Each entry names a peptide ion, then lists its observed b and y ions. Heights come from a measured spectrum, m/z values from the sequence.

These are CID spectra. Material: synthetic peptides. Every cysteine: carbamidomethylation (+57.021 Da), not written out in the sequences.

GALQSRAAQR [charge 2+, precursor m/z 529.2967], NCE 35
175.119	67	y1
242.150	116	b3
301.180	56	y5 2+
303.178	94	y2
307.174	6	b6 2+
342.693	25	b7 2+
370.208	23	b4
374.215	24	y3
378.212	7	b8 2+
408.725	43	y7 2+
442.241	119	b9 2+
445.252	35	y4
457.241	24	b5
465.267	48	y8 2+
500.786	999	y9 2+
601.353	20	y5
613.342	48	b6
684.379	20	b7
688.385	14	y6
755.416	10	b8
816.443	228	y7
883.474	24	b9
929.528	33	y8
1000.565	5	y9

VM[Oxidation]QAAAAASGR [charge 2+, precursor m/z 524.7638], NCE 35
175.119	39	y1
231.127	8	y5 2+
232.140	54	y2
247.111	237	b2
302.164	31	y7 2+
319.172	198	y3
337.683	6	y8 2+
375.170	144	b3
390.210	198	y4
401.712	54	y9 2+
446.207	417	b4
461.247	368	y5
475.230	212	y10 2+
517.244	312	b5
532.284	369	y6
588.281	127	b6
603.321	437	y7
659.318	107	b7
674.358	406	y8
730.355	102	b8
802.417	999	y9
817.387	53	b9
874.409	5	b10
949.452	8	y10

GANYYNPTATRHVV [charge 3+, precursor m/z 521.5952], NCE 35
217.155	4	y2
243.109	48	b3
306.185	2	y5 2+
341.703	7	y6 2+
354.214	4	y3
392.227	12	y7 2+
406.172	120	b4
440.754	65	y8 2+
497.775	167	y9 2+
569.235	14	b5
579.307	999	y10 2+
605.286	1	b11 2+
611.362	10	y5
660.838	519	y11 2+
673.815	10	b12 2+
682.399	25	y6
683.278	8	b6
717.860	979	y12 2+
723.350	17	b13 2+
753.378	1	y13 2+
780.331	6	b7
783.447	6	y7
880.500	7	y8
881.379	1	b8
952.416	1	b9
994.543	1	y9
1157.606	1	y10